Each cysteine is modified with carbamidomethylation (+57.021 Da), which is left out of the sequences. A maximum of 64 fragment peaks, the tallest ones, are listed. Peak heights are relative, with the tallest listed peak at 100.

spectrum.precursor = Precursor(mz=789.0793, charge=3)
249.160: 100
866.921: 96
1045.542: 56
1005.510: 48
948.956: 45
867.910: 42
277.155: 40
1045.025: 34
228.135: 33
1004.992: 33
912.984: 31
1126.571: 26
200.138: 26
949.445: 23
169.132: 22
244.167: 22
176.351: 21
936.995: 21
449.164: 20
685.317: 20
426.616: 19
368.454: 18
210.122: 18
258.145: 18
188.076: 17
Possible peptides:
1. LNISQDQPPGDNARSQVLREK | long shot, 25%
2. anything else | likely, 75%
Neutral mass: 2364.216 Da
Peak identities: y(20)++ = 1126.571, b(2) = 228.135, b(19)++ = 1045.542, y(2)-H2O = 258.145, b(2)-H2O = 210.122, a(2) = 200.138

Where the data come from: Material from Homo sapiens was analysed. Experimental condition: strain: HEK293T; material: cells; genotype: overexpression of GFP-USF2; treatment: GFP-Trap pull-down (bait GFP-USF2); extract: GFP-Trap eluate. Proteolysis: trypsin. Fragmentation: HCD; instrument: Orbitrap Exploris 240.